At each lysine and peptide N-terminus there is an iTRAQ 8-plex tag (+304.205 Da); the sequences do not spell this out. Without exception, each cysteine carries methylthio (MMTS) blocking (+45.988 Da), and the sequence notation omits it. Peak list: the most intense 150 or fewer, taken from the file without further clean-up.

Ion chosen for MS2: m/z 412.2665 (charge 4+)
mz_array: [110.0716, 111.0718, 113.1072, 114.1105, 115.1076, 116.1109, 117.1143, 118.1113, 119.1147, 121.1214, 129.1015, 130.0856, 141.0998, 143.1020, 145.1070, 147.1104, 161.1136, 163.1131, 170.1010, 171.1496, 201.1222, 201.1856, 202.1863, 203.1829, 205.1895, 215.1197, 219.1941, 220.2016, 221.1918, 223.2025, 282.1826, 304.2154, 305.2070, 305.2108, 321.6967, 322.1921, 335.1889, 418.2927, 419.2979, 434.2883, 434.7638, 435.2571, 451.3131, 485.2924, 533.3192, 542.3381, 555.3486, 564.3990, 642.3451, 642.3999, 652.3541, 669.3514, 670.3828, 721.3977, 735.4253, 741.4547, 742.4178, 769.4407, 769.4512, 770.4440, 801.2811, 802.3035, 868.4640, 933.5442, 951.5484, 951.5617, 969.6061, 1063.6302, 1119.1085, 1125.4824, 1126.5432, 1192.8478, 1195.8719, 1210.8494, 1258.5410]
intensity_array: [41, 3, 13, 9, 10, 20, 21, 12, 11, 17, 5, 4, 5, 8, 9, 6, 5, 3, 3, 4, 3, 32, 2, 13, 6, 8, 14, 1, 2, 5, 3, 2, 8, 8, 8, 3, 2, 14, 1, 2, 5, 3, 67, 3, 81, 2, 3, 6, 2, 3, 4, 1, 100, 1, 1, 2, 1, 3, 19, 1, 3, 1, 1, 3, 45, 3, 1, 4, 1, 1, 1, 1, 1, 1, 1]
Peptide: LDHVVTIIK, almost certain
Mass error: -1.2 ppm | Measured neutral mass: 1645.037 Da | Stretches of unproven order: none
Fragment annotation: 110.0716 imm(H), 113.1072 reporter ion, 114.1105 reporter ion, 115.1076 reporter ion, 116.1109 reporter ion, 117.1143 reporter ion, 118.1113 reporter ion, 119.1147 reporter ion, 121.1214 reporter ion, 201.1222 int. VT, 305.2108 cleaved tag, 418.2927 b1, 419.2979 b1 13C, 434.2883 y1-NH3, 434.7638 b5^2, 451.3131 y1, 485.2924 b6^2, 533.3192 b2, 564.3990 y2, 642.3999 a3, 670.3828 b3, 741.4547 a4, 769.4512 b4, 951.5617 b6-H2O

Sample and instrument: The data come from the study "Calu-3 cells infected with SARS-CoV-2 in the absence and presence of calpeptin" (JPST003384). The sample under study is from Homo sapiens. Sample details: strain: Calu-3; material: cells. The protease used was trypsin. Measurements were performed with TripleTOF 5600 as the instrument.